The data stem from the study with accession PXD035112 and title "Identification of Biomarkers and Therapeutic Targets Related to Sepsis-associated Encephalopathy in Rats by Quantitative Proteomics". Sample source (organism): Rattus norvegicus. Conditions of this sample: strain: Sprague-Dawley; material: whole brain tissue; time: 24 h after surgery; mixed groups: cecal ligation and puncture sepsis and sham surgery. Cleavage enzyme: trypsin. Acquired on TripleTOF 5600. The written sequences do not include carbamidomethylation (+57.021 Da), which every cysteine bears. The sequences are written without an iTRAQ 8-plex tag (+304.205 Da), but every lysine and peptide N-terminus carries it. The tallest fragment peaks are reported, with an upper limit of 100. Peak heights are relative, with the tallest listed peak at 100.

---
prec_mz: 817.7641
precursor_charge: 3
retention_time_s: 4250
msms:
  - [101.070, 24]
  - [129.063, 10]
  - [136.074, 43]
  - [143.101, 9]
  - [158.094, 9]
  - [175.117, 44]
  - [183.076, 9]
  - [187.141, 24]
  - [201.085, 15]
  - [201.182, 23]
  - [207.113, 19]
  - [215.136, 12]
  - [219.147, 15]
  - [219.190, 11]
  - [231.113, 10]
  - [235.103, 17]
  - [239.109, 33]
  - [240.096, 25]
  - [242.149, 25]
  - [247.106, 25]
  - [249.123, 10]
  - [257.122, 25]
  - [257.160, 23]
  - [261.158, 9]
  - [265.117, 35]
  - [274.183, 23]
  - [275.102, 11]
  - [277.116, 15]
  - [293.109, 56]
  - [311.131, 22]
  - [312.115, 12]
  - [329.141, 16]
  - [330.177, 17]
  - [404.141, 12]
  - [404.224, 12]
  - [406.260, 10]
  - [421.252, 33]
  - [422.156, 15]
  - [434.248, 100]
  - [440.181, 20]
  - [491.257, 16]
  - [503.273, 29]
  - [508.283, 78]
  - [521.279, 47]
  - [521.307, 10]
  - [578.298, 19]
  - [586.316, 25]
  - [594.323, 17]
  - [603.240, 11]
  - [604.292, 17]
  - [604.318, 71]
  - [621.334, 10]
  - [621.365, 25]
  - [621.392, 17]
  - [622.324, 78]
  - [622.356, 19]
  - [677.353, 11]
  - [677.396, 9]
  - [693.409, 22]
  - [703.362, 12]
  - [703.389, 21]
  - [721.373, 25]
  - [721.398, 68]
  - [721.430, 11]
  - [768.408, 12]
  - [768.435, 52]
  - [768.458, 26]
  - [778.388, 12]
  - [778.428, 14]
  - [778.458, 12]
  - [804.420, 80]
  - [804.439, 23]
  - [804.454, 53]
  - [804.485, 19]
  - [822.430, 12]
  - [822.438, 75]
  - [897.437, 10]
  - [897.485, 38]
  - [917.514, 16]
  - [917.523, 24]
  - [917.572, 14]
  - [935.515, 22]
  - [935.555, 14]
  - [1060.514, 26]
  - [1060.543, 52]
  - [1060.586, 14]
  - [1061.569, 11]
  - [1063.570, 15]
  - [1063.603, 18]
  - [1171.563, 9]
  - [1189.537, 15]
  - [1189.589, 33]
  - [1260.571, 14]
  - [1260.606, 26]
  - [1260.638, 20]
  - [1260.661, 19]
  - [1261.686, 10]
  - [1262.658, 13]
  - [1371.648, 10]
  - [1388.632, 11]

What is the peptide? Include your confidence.
ESTVTLQQAEYEFLSFVR
Est. probability: 0.99
Alternatives: none

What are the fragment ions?
y1 +R: 175.117
y2 +V: 274.183
y3 +F: 421.252
y4 +S: 508.283
y5 +L: 621.365
y6 +F: 768.435
y7 +E: 897.485
y8 +Y: 1060.543
y9 +E: 1189.589
y10 +A: 1260.638
b1 +E: 434.248
b2 +S: 521.279
b3 +T: 622.324
b4 +V: 721.398
b5 +T: 822.438
b6 +L: 935.515
b7 +Q: 1063.603
b9 +QA: 1262.658
y1-NH3: 158.094
y2-NH3: 257.160
y3-NH3: 404.224
y4-NH3: 491.257
y9-H2O: 1171.563
y11-NH3: 1371.648
b2-H2O: 503.273
b3-H2O: 604.318
b4-H2O: 703.389
b5-H2O: 804.439
b6-H2O: 917.523
a1: 406.260
a3: 594.323
AE-H2O internal: 183.076
TL-CO internal: 187.141
AE internal: 201.085
SF-CO internal: 207.113
TL internal: 215.136
SF internal: 235.103
LQ internal: 242.149
EF-CO internal: 249.123
QQ internal: 257.122
FL internal: 261.158
EY-CO internal: 265.117
EY-H2O internal: 275.102
EF internal: 277.116
EY internal: 293.109
QAE-H2O internal: 311.131
QAE internal: 329.141
YEF internal: 440.181
Q immonium: 101.070
Y immonium: 136.074

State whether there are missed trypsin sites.
Count: 0.

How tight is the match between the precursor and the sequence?
By calculation the m/z is 817.7618, which means an error of +2.8 ppm.